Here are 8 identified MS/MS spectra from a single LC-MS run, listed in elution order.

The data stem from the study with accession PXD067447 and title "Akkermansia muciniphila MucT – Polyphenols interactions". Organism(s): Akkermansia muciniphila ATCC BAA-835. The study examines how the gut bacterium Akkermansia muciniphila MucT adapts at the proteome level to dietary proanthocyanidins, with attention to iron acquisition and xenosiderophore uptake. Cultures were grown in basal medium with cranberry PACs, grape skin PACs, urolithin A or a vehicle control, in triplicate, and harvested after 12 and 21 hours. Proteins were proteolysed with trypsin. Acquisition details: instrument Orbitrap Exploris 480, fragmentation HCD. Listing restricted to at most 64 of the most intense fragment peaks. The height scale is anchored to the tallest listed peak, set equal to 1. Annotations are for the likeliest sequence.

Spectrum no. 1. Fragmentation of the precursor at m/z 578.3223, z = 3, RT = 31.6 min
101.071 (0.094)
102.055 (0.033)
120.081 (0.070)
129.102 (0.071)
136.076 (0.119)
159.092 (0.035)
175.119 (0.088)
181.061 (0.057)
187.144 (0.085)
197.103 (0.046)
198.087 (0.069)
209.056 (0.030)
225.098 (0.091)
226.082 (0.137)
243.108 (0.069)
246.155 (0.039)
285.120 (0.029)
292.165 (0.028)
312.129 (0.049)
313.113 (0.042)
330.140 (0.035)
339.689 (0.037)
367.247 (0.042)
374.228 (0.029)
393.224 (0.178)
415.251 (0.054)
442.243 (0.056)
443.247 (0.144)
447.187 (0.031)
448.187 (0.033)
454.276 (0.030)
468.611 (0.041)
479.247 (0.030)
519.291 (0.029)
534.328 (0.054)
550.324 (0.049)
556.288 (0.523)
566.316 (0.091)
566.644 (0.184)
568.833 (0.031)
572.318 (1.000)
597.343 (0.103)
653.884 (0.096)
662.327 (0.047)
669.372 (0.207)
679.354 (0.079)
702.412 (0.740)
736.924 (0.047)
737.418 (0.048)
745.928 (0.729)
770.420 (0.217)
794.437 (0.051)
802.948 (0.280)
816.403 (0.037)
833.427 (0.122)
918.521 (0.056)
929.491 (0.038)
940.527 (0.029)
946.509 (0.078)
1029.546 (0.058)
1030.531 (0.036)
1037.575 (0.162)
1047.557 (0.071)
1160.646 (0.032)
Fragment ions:
mz,ion
101.071,a1
120.081,immonium F
136.076,immonium Y
175.119,y1
225.098,b2-H2O
226.082,b2-NH3
243.108,b2
246.155,y2
312.129,b3-H2O
313.113,b3-NH3
330.140,b3
339.689,b6-H2O++
367.247,internal PLR
393.224,y3
454.276,internal SPLR
468.611,y12+++
519.291,y9++
556.288,y4
572.318,prec-H2O+++
597.343,y10++
653.884,y11++
669.372,y5
679.354,b6-NH3
702.412,y12++
736.924,y13-H2O++
737.418,y13-NH3++
745.928,y13++
770.420,y6
794.437,y14-NH3++
802.948,y14++
833.427,b8-NH3
940.527,y8
946.509,b9-NH3
1037.575,y9
1047.557,b10-NH3
1160.646,b11-NH3
Sequence: QNSPLRPGITLYFAR
P(correct): 0.99
Also possible: none found
Error: +1.7 ppm
Bond coverage: 13 of 14
Organism: Akkermansia muciniphila

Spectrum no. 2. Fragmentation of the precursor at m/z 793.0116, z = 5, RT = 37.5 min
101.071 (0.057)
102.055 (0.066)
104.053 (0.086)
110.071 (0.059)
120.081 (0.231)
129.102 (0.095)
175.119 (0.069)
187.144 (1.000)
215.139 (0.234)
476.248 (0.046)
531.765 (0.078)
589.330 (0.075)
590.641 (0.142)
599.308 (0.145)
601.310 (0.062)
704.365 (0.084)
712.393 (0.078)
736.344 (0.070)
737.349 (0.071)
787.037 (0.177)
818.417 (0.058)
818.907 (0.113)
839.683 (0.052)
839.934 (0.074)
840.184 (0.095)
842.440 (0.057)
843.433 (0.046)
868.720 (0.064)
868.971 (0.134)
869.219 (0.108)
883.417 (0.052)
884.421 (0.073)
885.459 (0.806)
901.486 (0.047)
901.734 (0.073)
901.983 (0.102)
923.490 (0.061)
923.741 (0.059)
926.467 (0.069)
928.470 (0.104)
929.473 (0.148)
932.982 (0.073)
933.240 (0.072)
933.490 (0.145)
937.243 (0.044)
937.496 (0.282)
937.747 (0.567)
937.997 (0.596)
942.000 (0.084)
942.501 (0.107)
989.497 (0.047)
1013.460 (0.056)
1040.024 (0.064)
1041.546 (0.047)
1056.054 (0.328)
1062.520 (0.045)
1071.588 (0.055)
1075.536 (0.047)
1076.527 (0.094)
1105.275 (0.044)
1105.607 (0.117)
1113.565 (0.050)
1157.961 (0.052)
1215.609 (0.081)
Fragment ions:
mz,ion
101.071,immonium Q
102.055,immonium E
104.053,immonium M
110.071,immonium H
120.081,immonium F
175.119,y1
187.144,a2
215.139,b2
476.248,y4
531.765,y9++
589.330,y5
590.641,y15+++
704.365,y6
885.459,y15++
929.473,b26+++
933.490,y16-NH3++
942.000,y16++
942.501,y16++ isotope
1040.024,b20++
1056.054,y18++
1062.520,y9
1113.565,y19++
1215.609,y21++
Sequence: TLGSMSATGQDKIKIGFDPMLPGFRHLPFNDLETAR
P(correct): 0.90
Also possible: none found
Error: +4.8 ppm
Bond coverage: 12 of 35
Organism: Akkermansia muciniphila
Likely also present: DRMGYLFEEGTFSEIGMHVR, charge 3, m/z 792.04; its peaks: y5 599.308, y6 712.393, b6 736.344, b7 883.417, y8 928.470, y9 1075.536

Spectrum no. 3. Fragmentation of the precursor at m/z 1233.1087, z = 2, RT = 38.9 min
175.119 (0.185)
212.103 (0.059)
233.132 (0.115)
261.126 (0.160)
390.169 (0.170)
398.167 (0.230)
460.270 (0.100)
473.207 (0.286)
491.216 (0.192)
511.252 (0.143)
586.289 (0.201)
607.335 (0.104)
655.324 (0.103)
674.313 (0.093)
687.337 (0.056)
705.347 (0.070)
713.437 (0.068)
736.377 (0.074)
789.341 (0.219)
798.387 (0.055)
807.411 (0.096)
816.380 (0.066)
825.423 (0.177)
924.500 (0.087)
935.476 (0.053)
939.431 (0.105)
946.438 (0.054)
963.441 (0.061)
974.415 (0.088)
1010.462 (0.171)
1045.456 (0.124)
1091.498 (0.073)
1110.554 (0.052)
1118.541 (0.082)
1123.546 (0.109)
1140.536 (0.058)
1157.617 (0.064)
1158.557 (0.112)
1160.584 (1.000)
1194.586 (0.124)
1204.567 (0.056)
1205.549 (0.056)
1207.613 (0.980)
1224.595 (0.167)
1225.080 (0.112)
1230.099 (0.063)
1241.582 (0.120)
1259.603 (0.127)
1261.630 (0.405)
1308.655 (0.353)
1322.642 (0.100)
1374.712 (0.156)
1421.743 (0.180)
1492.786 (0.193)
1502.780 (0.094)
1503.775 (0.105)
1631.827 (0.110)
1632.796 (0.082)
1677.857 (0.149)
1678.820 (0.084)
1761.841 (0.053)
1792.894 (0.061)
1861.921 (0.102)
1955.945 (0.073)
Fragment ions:
mz,ion
175.119,y1
233.132,a2
261.126,b2
390.169,b3
460.270,y3
473.207,b4-H2O
491.216,b4
586.289,b5-H2O
607.335,y4
687.337,b6-H2O
705.347,b6
736.377,y5
807.411,y6
816.380,b7-H2O
935.476,y7
963.441,b8
1091.498,b9
1160.584,y9
1204.567,b10
1224.595,prec-NH3++
1261.630,y10
1374.712,y11
1502.780,y12
1503.775,y12 isotope
1631.827,y13
1861.921,y15
Sequence: M[Oxidation]IETITEEQLTPQQAEFWVR
P(correct): 0.99
Also possible: none found
Error: +3.4 ppm
Bond coverage: 16 of 19
Organism: Akkermansia muciniphila

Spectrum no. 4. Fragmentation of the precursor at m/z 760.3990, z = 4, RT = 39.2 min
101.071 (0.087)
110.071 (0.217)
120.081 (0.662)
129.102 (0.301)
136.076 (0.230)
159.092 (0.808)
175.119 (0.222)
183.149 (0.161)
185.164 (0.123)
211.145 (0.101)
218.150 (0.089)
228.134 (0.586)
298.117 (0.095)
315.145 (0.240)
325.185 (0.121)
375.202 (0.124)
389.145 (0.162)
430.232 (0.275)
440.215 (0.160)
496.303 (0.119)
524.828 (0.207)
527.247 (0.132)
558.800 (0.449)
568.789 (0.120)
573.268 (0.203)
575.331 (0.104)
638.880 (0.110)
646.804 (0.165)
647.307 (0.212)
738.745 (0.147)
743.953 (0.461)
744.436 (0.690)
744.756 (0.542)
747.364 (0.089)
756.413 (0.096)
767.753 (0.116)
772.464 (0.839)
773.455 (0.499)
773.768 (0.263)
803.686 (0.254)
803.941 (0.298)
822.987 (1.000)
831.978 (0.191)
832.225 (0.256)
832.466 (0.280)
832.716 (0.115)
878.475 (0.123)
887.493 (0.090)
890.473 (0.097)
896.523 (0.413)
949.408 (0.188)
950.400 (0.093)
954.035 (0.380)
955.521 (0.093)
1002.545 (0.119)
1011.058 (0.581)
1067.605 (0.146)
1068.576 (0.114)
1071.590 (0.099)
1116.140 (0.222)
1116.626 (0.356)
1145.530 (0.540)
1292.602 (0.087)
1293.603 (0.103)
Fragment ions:
mz,ion
101.071,immonium Q
110.071,immonium H
120.081,immonium F
159.092,immonium W
175.119,y1
183.149,internal PL-CO
211.145,internal PL
228.134,internal LN
315.145,internal WQ
325.185,internal PLN
389.145,b3
440.215,internal PLND
496.303,y12+++
524.828,y8++
638.880,y10++
743.953,y12++
772.464,y13++
822.987,y14++
896.523,y15++
954.035,y16++
1002.545,y17-NH3++
1011.058,y17++
1067.605,y18++
Sequence: SDWQGFSPLNDFTGPLLDNLKRHPKR
P(correct): 0.90
Also possible: none found
Error: +4.8 ppm
Bond coverage: 11 of 25
Organism: Akkermansia muciniphila

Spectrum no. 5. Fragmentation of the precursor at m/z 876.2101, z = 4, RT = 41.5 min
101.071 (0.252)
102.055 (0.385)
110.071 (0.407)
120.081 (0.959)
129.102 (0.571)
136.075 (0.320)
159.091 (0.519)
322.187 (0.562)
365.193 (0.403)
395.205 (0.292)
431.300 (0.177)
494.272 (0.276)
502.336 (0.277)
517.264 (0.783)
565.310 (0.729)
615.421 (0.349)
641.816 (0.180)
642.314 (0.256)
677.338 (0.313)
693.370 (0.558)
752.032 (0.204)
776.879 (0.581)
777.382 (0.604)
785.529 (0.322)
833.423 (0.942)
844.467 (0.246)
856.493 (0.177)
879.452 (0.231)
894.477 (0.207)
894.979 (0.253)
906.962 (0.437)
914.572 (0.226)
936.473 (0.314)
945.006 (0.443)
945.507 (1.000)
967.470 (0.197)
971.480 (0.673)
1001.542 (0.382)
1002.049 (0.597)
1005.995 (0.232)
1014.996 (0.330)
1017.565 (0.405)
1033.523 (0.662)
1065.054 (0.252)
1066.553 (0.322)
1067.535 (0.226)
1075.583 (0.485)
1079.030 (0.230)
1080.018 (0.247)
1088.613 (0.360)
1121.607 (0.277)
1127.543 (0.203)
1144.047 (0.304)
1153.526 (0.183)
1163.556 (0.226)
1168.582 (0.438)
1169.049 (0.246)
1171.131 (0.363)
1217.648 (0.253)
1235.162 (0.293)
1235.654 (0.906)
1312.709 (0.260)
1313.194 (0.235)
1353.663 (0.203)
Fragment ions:
mz,ion
101.071,immonium Q
102.055,immonium E
110.071,immonium H
120.081,immonium F
136.075,immonium Y
159.091,immonium W
395.205,y3
494.272,y4
517.264,y9++
565.310,y5
641.816,b12++
642.314,b12++ isotope
677.338,b13++
693.370,y6
879.452,y7
894.477,y16++
894.979,y16++ isotope
936.473,y8
945.006,y17++
967.470,b9
1001.542,y18++
1002.049,y18++ isotope
1033.523,y9
1066.553,b10
1235.162,b23++
1353.663,b13
Sequence: TTLITHQDGVTDAFLTTGRVLVEPGWQAVYGR
P(correct): 0.90
Also possible: none found
Error: +1.7 ppm
Bond coverage: 14 of 31
Organism: Akkermansia muciniphila
Likely also present: AGVHPNMMSFRGPAVIFESQEEACEGILAGKVK, charge 4, m/z 876.44; its peaks: b4 365.193, y4 431.300, y5 502.336, y6 615.421, y8 785.529, y9 914.572, y11 1088.613, y12 1217.648

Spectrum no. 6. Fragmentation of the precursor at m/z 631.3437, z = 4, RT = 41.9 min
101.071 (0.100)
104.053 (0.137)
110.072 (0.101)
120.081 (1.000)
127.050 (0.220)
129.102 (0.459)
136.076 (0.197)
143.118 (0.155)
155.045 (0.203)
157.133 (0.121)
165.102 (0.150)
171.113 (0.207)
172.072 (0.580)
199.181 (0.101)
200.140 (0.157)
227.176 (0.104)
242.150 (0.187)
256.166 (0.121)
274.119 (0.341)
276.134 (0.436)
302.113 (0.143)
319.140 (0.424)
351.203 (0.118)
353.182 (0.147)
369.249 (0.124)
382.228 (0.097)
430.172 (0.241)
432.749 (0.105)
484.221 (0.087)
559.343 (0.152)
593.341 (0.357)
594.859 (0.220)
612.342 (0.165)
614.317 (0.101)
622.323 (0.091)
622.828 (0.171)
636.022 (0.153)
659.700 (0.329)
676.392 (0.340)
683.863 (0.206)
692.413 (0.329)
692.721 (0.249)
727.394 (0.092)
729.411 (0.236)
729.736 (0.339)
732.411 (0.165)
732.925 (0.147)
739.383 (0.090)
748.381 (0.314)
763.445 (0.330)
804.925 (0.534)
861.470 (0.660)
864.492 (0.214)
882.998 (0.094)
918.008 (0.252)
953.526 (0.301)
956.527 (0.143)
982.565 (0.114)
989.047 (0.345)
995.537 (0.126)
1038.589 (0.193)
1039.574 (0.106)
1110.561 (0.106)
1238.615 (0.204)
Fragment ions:
mz,ion
101.071,immonium Q
104.053,immonium M
120.081,immonium F
129.102,y1-H2O
143.118,internal VA-CO
155.045,b2-NH3
171.113,internal VA
172.072,b2
199.181,internal LL-CO
227.176,internal LL
242.150,internal VAA
256.166,internal AAL
276.134,internal FQ
302.113,b3-NH3
319.140,b3
351.203,y3
369.249,internal AALL
382.228,y7++
430.172,b4-NH3
432.749,y8++
593.341,y5
612.342,y17+++
636.022,y18+++
659.700,y19+++
683.863,y13++
692.413,y6
692.721,y20+++
739.383,y14-H2O++
748.381,y14++
763.445,y7
804.925,y15++
861.470,y16++
864.492,y8
918.008,y17++
953.526,y18++
989.047,y19++
995.537,y9
1038.589,y20++
1110.561,y10
1238.615,y12
Sequence: GNFQVAALLLEKGADMTAVNKFGK
P(correct): 0.99
Also possible: none found
Error: +3.7 ppm
Bond coverage: 18 of 23
Organism: Akkermansia muciniphila

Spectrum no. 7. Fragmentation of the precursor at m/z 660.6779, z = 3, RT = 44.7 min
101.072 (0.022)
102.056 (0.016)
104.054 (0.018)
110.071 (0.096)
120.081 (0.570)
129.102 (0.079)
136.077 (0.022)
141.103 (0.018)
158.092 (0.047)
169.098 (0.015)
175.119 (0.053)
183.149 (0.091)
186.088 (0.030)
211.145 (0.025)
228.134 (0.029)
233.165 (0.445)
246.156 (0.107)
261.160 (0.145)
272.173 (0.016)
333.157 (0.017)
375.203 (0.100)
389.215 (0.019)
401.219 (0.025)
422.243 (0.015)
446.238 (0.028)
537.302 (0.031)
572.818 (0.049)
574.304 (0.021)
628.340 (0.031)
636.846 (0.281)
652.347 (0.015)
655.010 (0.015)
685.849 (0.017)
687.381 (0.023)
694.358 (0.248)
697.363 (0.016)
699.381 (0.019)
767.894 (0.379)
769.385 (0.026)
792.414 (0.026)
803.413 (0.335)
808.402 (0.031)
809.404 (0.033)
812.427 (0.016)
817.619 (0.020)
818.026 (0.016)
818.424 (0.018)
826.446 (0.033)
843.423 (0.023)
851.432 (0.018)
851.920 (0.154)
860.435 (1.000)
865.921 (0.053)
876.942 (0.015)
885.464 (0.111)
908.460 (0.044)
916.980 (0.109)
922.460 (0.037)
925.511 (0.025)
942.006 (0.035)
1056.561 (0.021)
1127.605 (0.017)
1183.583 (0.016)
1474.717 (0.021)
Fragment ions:
mz,ion
101.072,immonium Q
102.056,immonium E
104.054,immonium M
120.081,immonium F
158.092,y1-NH3
175.119,y1
186.088,internal NA
228.134,internal LN
233.165,a2
246.156,y2
261.160,b2
333.157,internal NAF
375.203,b3
422.243,y7++
446.238,b4
537.302,y9++
572.818,y10++
636.846,y11++
685.849,y12-NH3++
687.381,y6
694.358,y12++
767.894,y13++
803.413,b14++
826.446,y7-NH3
851.432,y15-H2O++
851.920,y15-NH3++
860.435,y15++
908.460,y16-NH3++
916.980,y16++
1056.561,y9-NH3
1127.605,y10-NH3
Sequence: FLNAFDQAMVRLAQEAR
P(correct): 0.99
Also possible: none found
Error: +3.6 ppm
Bond coverage: 13 of 16
Organism: Akkermansia muciniphila

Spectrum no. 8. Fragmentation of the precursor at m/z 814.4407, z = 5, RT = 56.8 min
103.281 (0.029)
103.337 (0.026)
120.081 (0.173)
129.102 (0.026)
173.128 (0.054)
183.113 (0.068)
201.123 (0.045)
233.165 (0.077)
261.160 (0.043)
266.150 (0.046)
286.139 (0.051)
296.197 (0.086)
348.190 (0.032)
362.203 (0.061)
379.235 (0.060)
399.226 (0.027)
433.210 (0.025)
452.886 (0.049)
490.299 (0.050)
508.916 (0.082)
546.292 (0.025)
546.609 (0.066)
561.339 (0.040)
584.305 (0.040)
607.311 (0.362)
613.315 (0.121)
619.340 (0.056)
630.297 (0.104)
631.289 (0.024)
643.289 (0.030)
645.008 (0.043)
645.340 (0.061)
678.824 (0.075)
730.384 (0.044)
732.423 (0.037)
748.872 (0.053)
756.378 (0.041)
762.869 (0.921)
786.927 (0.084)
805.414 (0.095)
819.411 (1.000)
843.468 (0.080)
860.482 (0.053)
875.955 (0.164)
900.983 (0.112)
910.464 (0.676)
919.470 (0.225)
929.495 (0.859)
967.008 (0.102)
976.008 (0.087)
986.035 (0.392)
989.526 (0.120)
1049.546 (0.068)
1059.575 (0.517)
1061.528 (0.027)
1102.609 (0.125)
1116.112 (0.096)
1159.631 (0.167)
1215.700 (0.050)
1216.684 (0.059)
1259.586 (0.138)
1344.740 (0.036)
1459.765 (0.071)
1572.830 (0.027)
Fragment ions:
mz,ion
120.081,immonium F
129.102,y1-H2O
173.128,internal IS-CO
183.113,internal IS-H2O
201.123,internal IS
233.165,internal IF-CO
261.160,internal IF
266.150,internal APP
286.139,internal LGD
348.190,internal SIF
362.203,y4
379.235,internal PPAI
399.226,internal LGDL
433.210,internal FLGD
452.886,b13+++
490.299,y5
508.916,b15+++
546.609,b16+++
584.305,b17+++
613.315,b18+++
619.340,y6
630.297,b12++
678.824,b13++
730.384,y13++
732.423,y7
762.869,b15++
786.927,y14++
819.411,b16++
843.468,y15++
860.482,y8
875.955,b17++
900.983,y16++
910.464,b18-H2O++
919.470,b18++
929.495,y17++
967.008,b19-H2O++
976.008,b19++
986.035,y18++
989.526,y9
1049.546,b20++
1059.575,y19++
1102.609,y10
1116.112,y20++
1159.631,y21++
1215.700,y11
1259.586,b12
1344.740,y12
1459.765,y13
Sequence: SGNEHRLGAHEAPPAIISIFLGDLLDEIIEQIEKGGTK
P(correct): 0.90
Also possible: none found
Error: +8.4 ppm
Bond coverage: 22 of 37
Organism: Akkermansia muciniphila